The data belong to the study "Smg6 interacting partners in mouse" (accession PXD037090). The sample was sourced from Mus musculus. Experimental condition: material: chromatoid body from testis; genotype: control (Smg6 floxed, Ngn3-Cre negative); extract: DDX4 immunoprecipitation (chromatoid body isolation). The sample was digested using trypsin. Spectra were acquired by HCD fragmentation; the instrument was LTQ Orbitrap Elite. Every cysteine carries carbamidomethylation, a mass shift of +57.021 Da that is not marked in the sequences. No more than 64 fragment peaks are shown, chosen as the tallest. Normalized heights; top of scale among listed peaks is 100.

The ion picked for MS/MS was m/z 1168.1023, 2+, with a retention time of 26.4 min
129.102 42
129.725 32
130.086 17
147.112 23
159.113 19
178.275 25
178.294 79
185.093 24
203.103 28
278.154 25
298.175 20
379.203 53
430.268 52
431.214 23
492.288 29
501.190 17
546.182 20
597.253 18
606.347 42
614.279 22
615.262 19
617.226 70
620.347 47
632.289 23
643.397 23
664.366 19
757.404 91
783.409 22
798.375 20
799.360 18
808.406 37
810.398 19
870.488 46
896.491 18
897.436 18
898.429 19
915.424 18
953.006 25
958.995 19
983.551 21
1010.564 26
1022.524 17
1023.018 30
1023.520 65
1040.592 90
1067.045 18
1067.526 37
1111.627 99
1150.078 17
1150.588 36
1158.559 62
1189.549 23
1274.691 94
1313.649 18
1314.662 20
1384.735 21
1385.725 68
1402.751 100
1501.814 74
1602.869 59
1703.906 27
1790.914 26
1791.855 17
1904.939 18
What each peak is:
147.11	y1 +K
278.15	y2 +M
379.20	y3 +T
492.29	y4 +L
620.35	y5 +Q
757.40	y6 +H
870.49	y7 +L
1040.59	y9 +GL
1111.63	y10 +A
1274.69	y11 +Y
1402.75	y12 +Q
1501.81	y13 +V
1602.87	y14 +T
1703.91	y15 +T
953.01	y17²⁺ +NS
1067.05	y19²⁺ +LD
203.10	b2 +TT
431.21	b4 +LD
632.29	b6 +NS
129.10	y1-H2O
130.09	y1-NH3
1384.74	y12-H2O
1385.73	y12-NH3
185.09	b2-H2O
298.18	b3-H2O
614.28	b6-H2O
615.26	b6-NH3
Best candidate: TTLDNSTTVQYAGLLHQLTMK
Confidence: 0.99
Modifications: none
Elemental formula: C101H167N27O34S
Calculated mass: 2334.1889 Da
Mass error: +0.5 ppm
Share of listed intensity explained: 53%
Cleavages seen: 16 of 20
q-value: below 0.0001
Protein match: Dynein light chain roadblock-type 2 (Dynlrb2, Q9DAJ5)
Residues: 32-52
Taxon: Mus musculus
Observed mass: 2334.190 Da
Residues whose order the peaks leave open: L3-D4, N5-S6, G13-L14